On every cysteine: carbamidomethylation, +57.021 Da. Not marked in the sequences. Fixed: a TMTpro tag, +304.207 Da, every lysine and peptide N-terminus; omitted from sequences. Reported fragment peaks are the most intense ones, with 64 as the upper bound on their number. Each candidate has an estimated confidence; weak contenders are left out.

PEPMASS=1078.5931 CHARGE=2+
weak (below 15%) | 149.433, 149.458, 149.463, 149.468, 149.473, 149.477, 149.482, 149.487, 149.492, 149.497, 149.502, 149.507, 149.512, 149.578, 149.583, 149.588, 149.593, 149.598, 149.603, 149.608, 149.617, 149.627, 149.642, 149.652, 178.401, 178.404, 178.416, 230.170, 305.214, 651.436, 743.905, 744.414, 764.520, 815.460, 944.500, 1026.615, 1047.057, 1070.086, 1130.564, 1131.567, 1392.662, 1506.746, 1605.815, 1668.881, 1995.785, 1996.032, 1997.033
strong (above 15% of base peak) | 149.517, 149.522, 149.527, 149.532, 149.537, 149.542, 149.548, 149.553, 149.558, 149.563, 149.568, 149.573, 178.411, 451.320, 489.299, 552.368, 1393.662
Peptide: PSPSAAEADFDIVTK (0.90)
PTMs: only the fixed ones; Calculated monoisotopic mass: 2155.1658 Da; Precursor error: +2.7 ppm; Matched intensity: 14%; Bonds covered: 9 of 14; Protein match: Tax1-binding protein 1 (TAX1BP1, Q86VP1); Order not shown by the fragments: P1-S2, P3-A5, A8-D9, F10-D11
Assigned peaks: 451.320 = y1, 552.368 = y2, 651.436 = y3, 764.520 = y4, 1026.615 = y6, 489.299 = b2, 744.414 = b5, 815.460 = b6, 944.500 = b7, 1130.564 = b9, 1392.662 = b11, 1070.086 = p-NH3++, 305.214 = whole tag, 1131.567 = b9 13C

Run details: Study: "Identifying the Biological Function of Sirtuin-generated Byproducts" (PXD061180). Source species: Homo sapiens. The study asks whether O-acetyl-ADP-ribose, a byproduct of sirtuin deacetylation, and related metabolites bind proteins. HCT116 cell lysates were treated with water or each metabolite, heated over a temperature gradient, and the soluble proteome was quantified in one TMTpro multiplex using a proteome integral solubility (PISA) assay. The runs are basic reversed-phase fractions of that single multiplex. Experimental condition: strain: HCT116; material: cell lysate; extract: soluble fraction after 48-58 °C heat gradient; multiplexed treatments: water control, O-acetyl-ADP-ribose, ADP-ribose, nicotinamide, NAD, AMP (1 mM each). Peptides were generated by digestion with trypsin. MS2 spectra: HCD, acquired on Orbitrap Fusion Lumos.